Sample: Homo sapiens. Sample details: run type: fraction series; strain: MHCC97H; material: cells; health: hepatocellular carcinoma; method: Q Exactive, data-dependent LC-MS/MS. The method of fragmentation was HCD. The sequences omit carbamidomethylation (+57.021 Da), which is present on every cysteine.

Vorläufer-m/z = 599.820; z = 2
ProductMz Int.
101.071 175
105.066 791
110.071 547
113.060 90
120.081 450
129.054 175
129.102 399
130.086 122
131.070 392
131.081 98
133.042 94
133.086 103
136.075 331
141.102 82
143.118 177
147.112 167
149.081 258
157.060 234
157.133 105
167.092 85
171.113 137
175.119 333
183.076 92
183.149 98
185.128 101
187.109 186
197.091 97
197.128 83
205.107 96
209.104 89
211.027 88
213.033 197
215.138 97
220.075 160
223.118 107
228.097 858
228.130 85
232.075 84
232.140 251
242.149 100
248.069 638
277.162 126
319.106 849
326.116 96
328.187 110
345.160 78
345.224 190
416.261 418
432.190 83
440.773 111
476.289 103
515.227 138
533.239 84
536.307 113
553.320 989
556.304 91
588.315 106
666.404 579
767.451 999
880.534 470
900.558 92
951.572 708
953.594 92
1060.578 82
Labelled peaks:
* 110.07 = Imm-H
* 133.04 = Imm-C(cam)
* 143.12 = internal IG-CO
* 157.13 = internal AL-CO
* 171.11 = internal IG
* 175.12 = y1
* 185.13 = internal AL
* 197.13 = internal LT-H2O
* 209.10 = internal HA
* 215.14 = internal LT
* 220.08 = a2
* 232.08 = internal CA
* 232.14 = y2
* 242.15 = internal AIG
* 248.07 = b2
* 277.16 = y5 2+
* 319.11 = b3
* 345.16 = internal CAL
* 345.22 = y3
* 416.26 = y4
* 432.19 = b4
* 440.77 = y8 2+
* 476.29 = y9 2+
* 515.23 = b5-H2O
* 533.24 = b5
* 553.32 = y5
* 556.30 = y10 2+
* 666.40 = y6
* 767.45 = y7
* 880.53 = y8
* 951.57 = y9
Candidate sequences:
- SCALTIHAIGR (confident, 99%)
Explained intensity: 58%; Stretches of unproven order: none